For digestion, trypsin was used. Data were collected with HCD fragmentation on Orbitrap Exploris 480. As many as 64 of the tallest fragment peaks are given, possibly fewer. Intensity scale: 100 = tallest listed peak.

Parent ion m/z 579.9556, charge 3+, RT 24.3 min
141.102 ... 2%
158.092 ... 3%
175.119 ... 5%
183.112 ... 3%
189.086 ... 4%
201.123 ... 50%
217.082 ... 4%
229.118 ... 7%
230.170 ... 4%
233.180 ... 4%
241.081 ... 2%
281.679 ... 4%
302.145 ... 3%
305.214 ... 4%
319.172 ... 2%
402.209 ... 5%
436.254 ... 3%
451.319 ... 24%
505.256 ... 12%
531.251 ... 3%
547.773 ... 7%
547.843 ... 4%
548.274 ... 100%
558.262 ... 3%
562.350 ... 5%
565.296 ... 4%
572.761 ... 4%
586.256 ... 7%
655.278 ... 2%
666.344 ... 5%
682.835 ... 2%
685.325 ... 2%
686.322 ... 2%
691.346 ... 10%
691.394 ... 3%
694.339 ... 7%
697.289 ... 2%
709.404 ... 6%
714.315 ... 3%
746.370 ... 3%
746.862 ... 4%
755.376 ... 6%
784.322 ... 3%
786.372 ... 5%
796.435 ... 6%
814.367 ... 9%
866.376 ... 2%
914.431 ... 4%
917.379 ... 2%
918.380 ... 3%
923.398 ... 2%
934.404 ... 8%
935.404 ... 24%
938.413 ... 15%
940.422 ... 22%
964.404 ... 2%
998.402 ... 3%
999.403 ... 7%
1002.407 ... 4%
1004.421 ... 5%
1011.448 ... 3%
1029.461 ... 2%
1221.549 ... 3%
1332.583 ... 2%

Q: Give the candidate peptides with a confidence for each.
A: DLQGRDEQSEEK(+304.21) (99%)

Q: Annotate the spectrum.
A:
* 201.123 = a2
* 229.118 = b2
* 281.679 = y2-H2O++
* 305.214 = whole tag
* 451.319 = y1
* 562.350 = y2-H2O
* 682.835 = y9-NH3++
* 685.325 = b6
* 691.346 = y9++
* 691.394 = y3-H2O
* 709.404 = y3
* 746.370 = y10-H2O++
* 746.862 = y10-NH3++
* 755.376 = y10++
* 786.372 = a7
* 796.435 = y4
* 814.367 = b7
* 1011.448 = b9-H2O
* 1029.461 = b9

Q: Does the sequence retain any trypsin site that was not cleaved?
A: The number of missed sites is 1: after R5.